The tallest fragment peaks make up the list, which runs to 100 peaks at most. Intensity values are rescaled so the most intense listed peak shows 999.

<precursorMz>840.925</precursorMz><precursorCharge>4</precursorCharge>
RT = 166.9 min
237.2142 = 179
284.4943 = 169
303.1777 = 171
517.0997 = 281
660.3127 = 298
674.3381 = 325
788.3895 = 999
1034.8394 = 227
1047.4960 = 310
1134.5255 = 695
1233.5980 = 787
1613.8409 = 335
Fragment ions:
303.1777 y2
674.3381 y5
788.3895 y6
1047.4960 y8
1134.5255 y9
1233.5980 y10
1613.8409 y14
Putative peptide: IGEGMLADFVSQASPMIPAIVVSC(cam)VNEIEQR - 0.60

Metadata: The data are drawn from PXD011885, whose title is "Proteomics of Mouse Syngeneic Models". The biological source of the sample is Mus musculus. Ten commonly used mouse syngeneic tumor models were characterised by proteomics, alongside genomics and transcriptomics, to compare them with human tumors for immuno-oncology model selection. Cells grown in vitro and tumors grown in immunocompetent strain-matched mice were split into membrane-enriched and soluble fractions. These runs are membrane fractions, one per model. The sample: strain: A20; tumor type: B cell lymphoma; extract: membrane-enriched fraction. The peptides result from digestion with trypsin. Instrument used: Q Exactive. Fragmentation used: HCD.